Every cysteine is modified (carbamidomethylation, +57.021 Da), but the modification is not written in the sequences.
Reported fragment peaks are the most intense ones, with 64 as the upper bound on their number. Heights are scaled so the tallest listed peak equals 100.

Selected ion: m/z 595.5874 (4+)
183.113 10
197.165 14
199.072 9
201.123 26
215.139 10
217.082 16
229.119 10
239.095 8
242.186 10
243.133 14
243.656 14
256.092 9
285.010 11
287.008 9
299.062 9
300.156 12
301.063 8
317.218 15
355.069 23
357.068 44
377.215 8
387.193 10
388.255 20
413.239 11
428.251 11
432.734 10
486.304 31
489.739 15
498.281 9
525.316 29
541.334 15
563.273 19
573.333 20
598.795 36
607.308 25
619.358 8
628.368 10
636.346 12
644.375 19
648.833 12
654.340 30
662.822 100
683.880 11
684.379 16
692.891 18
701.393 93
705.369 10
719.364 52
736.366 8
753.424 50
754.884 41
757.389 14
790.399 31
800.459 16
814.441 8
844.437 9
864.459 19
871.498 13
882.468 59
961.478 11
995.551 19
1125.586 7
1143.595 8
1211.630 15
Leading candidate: KLADILKDTGLSEIEVEHAGLK
Confidence: 90%
Not ruled out: none
Modified residues: none; Mass error: +6.2 ppm; Protein: Biotin carboxyl carrier protein of acetyl-CoA carboxylase (CCNA_01960, A0A0H3C9I8); Organism: Caulobacter vibrioides; Observed mass: 2378.320 Da; Order not shown by the fragments: K1-L2, A3-D4, L6-L11, V16-E17, G20-K22
Marked peaks:
183.113 10 none
197.165 14 none
199.072 9 none
201.123 26 none
215.139 10 none
217.082 16 none
229.119 10 none
239.095 8 none
242.186 10 b2
243.133 14 none
243.656 14 none
256.092 9 none
285.010 11 none
287.008 9 none
299.062 9 none
300.156 12 int. LAD
301.063 8 none
317.218 15 y3
355.069 23 none
357.068 44 none
377.215 8 y7++
387.193 10 none
388.255 20 y4
413.239 11 int. LADI
428.251 11 b4
432.734 10 y8-H2O++
486.304 31 none
489.739 15 none
498.281 9 y9++
525.316 29 y5
541.334 15 b5
563.273 19 none
573.333 20 none
598.795 36 none
607.308 25 none
619.358 8 b12-H2O++
628.368 10 b12++
636.346 12 y6-H2O
644.375 19 none
648.833 12 none
654.340 30 y12-NH3++
662.822 100 none
683.880 11 b13-H2O++
684.379 16 b13-NH3++
692.891 18 b13++
701.393 93 none
705.369 10 none
719.364 52 none
736.366 8 none
753.424 50 y7
754.884 41 none
757.389 14 none
790.399 31 y15-H2O++
800.459 16 none
814.441 8 none
844.437 9 none
864.459 19 y8-H2O
871.498 13 none
882.468 59 y8
961.478 11 none
995.551 19 y9
1125.586 7 none
1143.595 8 none
1211.630 15 y11
Probably mixed in: LRDADAAAGHFAQIAAVGASPITR/4 at m/z 595.57, with y4 486.304, y5 573.333, y6 644.375, y7 701.393, y8 800.459, y9 871.498

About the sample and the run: In terms of species, the sample is from Caulobacter vibrioides. Sample conditions: strain: NA1000 derivative; material: cells; extract: anti-FLAG co-immunoprecipitation after formaldehyde crosslinking. Proteins were digested with trypsin. MS/MS on Q Exactive Plus, fragmentation by HCD.